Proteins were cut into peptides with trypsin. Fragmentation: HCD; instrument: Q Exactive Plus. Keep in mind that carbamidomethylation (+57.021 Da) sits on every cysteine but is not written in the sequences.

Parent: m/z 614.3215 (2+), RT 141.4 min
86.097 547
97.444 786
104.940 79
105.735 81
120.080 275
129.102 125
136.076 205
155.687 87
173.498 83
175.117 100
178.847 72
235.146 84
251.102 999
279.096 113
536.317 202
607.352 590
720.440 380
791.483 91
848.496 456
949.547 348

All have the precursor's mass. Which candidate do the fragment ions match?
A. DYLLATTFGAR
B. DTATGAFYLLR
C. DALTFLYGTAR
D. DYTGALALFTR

(D)
Matched fragment ions of the b and y series: 3 for A, 1 for B, 1 for C and 8 for D.

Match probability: 99%
Marked peaks:
ion	m/z
y1	175.117
y4	536.317
y5	607.352
y6	720.440
y7	791.483
y8	848.496
y9	949.547
b2	279.096
a2	251.102
immonium L/I	86.097
immonium F	120.080
immonium Y	136.076